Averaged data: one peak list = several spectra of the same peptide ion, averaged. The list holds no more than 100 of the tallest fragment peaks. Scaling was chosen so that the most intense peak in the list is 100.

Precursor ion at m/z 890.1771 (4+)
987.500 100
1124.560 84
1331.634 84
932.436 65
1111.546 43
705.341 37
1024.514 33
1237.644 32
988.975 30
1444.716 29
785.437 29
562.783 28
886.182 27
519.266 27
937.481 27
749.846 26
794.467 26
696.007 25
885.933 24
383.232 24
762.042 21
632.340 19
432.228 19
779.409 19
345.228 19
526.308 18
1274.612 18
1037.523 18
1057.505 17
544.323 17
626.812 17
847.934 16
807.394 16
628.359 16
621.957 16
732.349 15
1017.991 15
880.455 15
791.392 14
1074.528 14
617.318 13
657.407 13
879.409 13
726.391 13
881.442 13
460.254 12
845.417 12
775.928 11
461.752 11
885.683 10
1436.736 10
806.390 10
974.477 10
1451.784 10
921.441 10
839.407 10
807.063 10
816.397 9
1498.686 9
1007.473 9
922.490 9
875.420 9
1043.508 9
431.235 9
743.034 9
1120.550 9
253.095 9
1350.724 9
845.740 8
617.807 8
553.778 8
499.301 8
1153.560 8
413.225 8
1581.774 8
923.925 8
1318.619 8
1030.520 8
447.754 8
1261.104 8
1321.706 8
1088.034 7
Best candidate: SLREWLHDSQMDLHDIHIGYSSGTFSLQER
Est. probability: 99%
Elemental formula: C155H233N45O50S
Peaks accounted for: 253.10 internal-HD, 461.75 b7^2, 519.27 b8^2, 553.78 b9-H2O^2, 562.78 b9^2, 617.81 b10-H2O^2, 621.96 b15^3, 626.81 b10^2, 632.34 y5, 705.34 b17^3, 743.03 b18^3, 749.85 b12^2, 762.04 b19^3, 779.41 y6, 785.44 b6, 791.39 y14^2, 806.39 b13^2, 816.40 b20^3, 847.93 y15^2, 879.41 y23^3, 880.46 y7, 885.68 precursor-H2O^4, 885.93 precursor-NH3^4, 886.18 precursor-NH3^4+i, 922.49 b7, 923.93 b15-NH3^2, 932.44 b15^2, 937.48 y8, 988.98 b16^2, 1024.51 y9, 1030.52 y18^2, 1037.52 b8, 1057.51 b17^2, 1088.03 y19^2, 1111.55 y10, 1124.56 b9, 1153.56 y20^2, 1261.10 y22^2, 1274.61 y11, 1318.62 y23^2, 1331.63 y12, 1444.72 y13, 1498.69 b12, 1581.77 y14

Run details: The sample is from Escherichia coli. The fragmentation method was HCD.